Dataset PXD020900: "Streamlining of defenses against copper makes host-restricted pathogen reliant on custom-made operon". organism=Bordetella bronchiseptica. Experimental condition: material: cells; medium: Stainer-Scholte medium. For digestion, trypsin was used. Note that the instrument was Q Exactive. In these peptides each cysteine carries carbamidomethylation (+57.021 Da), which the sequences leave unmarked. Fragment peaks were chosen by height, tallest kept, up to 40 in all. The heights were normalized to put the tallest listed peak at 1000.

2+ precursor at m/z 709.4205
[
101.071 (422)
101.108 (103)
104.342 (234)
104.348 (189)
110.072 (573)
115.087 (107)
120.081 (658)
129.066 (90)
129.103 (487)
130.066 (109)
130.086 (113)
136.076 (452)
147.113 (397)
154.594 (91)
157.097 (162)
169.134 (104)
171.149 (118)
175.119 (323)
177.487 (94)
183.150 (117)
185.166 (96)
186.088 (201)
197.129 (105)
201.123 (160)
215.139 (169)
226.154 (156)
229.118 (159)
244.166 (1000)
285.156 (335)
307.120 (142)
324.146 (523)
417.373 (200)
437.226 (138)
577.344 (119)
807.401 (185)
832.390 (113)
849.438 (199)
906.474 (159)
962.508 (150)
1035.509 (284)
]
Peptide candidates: {"WHLQNGLIVIPK": "99%"}
Modifications: none | Theoretical neutral mass: 1416.8242 Da | Precursor mass error: +1.6 ppm | Share of listed intensity explained: 47% | Bond coverage: 5 of 11 | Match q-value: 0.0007 | Source protein: 2,5-diketo-D-gluconic acid reductase A (dkgA, A0ABR4RBJ8) | Precursor neutral mass: 1416.826 Da
Interpreted peaks: {"Q immonium": 101.071, "K immonium": 101.108, "H immonium": 110.072, "y1-H2O": 129.103, "y1-NH3": 130.086, "y1": 147.113, "y2-H2O": 226.154, "y2": 244.166, "int. NGL": 285.156, "b2": 324.146, "b3": 437.226, "b7": 849.438}